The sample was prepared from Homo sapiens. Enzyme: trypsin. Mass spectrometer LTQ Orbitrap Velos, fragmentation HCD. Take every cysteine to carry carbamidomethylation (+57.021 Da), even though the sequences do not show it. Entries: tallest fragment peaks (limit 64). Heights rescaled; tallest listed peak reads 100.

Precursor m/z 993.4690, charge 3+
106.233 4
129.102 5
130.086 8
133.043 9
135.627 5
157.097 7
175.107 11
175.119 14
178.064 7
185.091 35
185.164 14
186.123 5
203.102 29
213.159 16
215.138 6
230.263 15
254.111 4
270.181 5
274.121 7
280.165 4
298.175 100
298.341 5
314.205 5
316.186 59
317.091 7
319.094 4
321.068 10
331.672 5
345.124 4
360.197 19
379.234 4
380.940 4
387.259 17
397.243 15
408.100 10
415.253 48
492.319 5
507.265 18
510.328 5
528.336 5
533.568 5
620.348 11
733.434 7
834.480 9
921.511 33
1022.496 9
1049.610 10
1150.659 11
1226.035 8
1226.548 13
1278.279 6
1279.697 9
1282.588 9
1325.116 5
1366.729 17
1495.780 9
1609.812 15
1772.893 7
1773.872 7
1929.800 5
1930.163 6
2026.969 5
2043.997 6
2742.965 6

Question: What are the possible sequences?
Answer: TTIVICCSPSSYNESETKSTLLFGQR (0.90)

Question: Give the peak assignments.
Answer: imm C(cam) (133.043), a2 (175.107), y1 (175.119), b2-H2O (185.091), int. IV-CO (185.164), b2 (203.102), int. IV (213.159), int. TI (215.138), int. IC (274.121), b3-H2O (298.175), int. TIV (314.205), b3 (316.186), int. CC (321.068), int. CSP (345.124), y3 (360.197), a4 (387.259), b4-H2O (397.243), int. CCS (408.100), b4 (415.253), y4 (507.265), b5-H2O (510.328), b5 (528.336), y5 (620.348), y6 (733.434), y7 (834.480), y8 (921.511), y18^2 (1022.496), y9 (1049.610), y10 (1150.659), y21^2 (1226.035), y11 (1279.697), y22^2 (1282.588), y12 (1366.729), y13 (1495.780), y14 (1609.812), y15 (1772.893), b17 (1929.800), y18-NH3 (2026.969), y18 (2043.997)

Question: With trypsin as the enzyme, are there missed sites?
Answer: 1 found, after K18.

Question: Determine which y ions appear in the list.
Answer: y1, y3, y4, y5, y6, y7, y8, y9, y10, y11, y12, y13, y14, y15, y18, y21 and y22.

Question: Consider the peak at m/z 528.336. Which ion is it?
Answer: m/z 528.336 = b5; the first 5 residues (TTIVI), charge 1+.

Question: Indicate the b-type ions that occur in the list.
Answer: b2, b3, b4, b5 and b17.